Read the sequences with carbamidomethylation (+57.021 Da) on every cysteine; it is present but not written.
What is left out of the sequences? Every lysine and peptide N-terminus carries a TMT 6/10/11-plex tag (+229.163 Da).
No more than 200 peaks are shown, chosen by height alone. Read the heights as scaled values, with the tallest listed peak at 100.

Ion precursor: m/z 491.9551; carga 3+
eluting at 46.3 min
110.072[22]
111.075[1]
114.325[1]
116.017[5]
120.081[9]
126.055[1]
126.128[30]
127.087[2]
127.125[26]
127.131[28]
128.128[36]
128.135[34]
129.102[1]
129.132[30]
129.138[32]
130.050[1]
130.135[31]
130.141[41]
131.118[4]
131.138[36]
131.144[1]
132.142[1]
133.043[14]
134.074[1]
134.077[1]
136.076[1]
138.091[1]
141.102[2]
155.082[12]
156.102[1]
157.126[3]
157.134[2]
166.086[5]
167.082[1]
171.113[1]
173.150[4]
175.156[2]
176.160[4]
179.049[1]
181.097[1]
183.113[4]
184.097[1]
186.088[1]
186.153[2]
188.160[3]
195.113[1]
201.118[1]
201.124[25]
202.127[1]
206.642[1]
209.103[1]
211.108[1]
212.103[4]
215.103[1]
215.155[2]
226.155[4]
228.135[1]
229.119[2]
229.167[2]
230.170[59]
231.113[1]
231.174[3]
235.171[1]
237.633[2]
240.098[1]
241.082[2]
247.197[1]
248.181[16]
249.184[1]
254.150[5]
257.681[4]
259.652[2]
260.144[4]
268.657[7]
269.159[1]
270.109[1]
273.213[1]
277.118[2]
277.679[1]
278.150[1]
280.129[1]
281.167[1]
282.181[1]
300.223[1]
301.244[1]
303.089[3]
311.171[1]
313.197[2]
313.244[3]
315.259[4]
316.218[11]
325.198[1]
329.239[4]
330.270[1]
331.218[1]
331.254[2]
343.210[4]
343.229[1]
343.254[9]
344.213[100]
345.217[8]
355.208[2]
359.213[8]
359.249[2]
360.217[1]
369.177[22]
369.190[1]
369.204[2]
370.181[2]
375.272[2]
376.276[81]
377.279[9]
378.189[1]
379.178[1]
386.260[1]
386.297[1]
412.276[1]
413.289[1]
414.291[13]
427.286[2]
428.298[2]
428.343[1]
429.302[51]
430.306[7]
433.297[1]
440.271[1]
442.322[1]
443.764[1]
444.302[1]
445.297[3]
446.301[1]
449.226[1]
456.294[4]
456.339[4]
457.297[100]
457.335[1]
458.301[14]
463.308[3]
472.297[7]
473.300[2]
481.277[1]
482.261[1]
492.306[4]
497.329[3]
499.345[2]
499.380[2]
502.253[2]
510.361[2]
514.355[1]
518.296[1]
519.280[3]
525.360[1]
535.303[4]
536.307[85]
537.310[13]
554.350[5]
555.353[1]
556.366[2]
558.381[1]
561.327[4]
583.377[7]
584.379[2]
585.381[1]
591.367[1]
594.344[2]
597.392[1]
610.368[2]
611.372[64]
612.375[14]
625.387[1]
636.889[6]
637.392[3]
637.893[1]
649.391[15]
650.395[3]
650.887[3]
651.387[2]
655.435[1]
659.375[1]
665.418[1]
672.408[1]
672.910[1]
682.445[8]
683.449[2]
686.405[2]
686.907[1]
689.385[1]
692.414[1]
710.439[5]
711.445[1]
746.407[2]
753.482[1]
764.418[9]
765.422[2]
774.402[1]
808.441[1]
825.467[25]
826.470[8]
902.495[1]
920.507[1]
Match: NIPGVDLCK [0.99]
Elemental formula: C59[13C]8H114N14[15N]2O18S
Calculated monoisotopic mass: 1472.8427 Da
Bond coverage: 8 of 8
Protein: Large ribosomal subunit protein uL4 (PF3D7_0507100, Q8I431)
Residues: 223-231
Residues whose order the peaks leave open: none
Peak labels: 126.128 = reporter, 127.087 = internal PG-CO, 127.125 = reporter, 127.131 = reporter, 128.128 = reporter, 128.135 = reporter, 129.132 = reporter, 129.138 = reporter, 130.135 = reporter, 130.141 = reporter, 131.138 = reporter, 131.144 = reporter, 132.142 = reporter+i, 133.043 = imm(C(cam)), 155.082 = internal PG, 201.124 = internal DL-CO, 202.127 = internal DL-CO+i, 215.103 = internal VD, 229.119 = internal DL, 230.170 = whole tag, 231.174 = whole tag+i, 254.150 = internal PGV, 260.144 = y2-NH3(2+), 268.657 = y2(2+), 269.159 = y2(2+)+i, 316.218 = a1, 325.198 = y3(2+), 344.213 = b1, 345.217 = b1+i, 359.249 = y1-NH3, 369.177 = internal PGVD, 370.181 = internal PGVD+i, 376.276 = y1, 377.279 = y1+i, 429.302 = a2, 430.306 = a2+i, 440.271 = b2-NH3, 457.297 = b2, 458.301 = b2+i, 482.261 = internal PGVDL, 518.296 = y2-H2O, 519.280 = y2-NH3, 536.307 = y2, 537.310 = y2+i, 554.350 = b3, 555.353 = b3+i, 583.377 = a4, 584.379 = a4+i, 594.344 = b4-NH3, 611.372 = b4, 612.375 = b4+i, 649.391 = y3, 650.395 = y3+i, 682.445 = a5, 683.449 = a5+i, 710.439 = b5, 711.445 = b5+i, 746.407 = y4-H2O, 764.418 = y4, 765.422 = y4+i, 808.441 = b6-NH3, 825.467 = b6, 826.470 = b6+i, 902.495 = y6-H2O, 920.507 = y6

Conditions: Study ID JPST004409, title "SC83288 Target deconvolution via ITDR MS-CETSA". The sample was sourced from Plasmodium falciparum. Experimental condition: run type: fraction series; material: live cells; treatment: SC83288 dose series and vehicle (DMSO); thermal challenge temperature: 37 °C; TMT channels: 10-point SC83288 concentration range and DMSO; fraction: 8. Peptides were generated by digestion with trypsin. Fragment spectra were generated by HCD and measured on Q Exactive.